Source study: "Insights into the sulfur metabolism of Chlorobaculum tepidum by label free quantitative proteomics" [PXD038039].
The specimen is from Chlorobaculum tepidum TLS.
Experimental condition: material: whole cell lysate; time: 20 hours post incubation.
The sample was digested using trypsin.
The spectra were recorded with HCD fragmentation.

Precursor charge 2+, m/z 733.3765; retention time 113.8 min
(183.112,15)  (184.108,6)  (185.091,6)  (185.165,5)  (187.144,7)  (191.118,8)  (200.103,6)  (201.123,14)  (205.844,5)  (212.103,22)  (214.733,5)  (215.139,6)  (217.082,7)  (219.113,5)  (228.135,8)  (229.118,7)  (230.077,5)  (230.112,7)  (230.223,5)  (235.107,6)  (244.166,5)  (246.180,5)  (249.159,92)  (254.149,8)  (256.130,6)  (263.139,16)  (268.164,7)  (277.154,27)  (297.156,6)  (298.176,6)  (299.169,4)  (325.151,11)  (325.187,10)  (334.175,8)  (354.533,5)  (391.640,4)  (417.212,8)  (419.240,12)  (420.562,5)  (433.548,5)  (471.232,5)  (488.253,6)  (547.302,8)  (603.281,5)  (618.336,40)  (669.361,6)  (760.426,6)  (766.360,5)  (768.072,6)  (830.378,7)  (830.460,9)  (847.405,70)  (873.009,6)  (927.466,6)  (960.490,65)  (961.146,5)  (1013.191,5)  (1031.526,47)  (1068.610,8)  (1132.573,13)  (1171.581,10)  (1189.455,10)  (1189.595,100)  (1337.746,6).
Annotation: [(200.103, "int AQ"), (212.103, "int GTA-H2O"), (228.135, "int LN"), (230.077, "int ND"), (230.112, "int GTA"), (249.159, "a(2)+"), (263.139, "y(2)+"), (277.154, "b(2)+"), (299.169, "int ALN"), (334.175, "b(3)+"), (417.212, "b(4)-H2O+"), (419.240, "y(3)+"), (471.232, "int DAQR"), (488.253, "b(5)-H2O+"), (547.302, "y(4)+"), (618.336, "y(5)+"), (830.378, "y(7)-NH3+"), (847.405, "y(7)+"), (960.490, "y(8)+"), (1031.526, "y(9)+"), (1132.573, "y(10)+"), (1171.581, "y(11)-H2O+"), (1189.595, "y(11)+")]
Shortlist:
1) YLGTALNDAQRPF: near certain
Modified residues: none | Calculated mass: 1464.7361 Da | Share of listed intensity explained: 68% | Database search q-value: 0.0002 | Species: Chlorobaculum tepidum | Cleavage: one end was not made by the enzyme | Residues whose order the peaks leave open: Y1-L2, N7-D8, P12-F13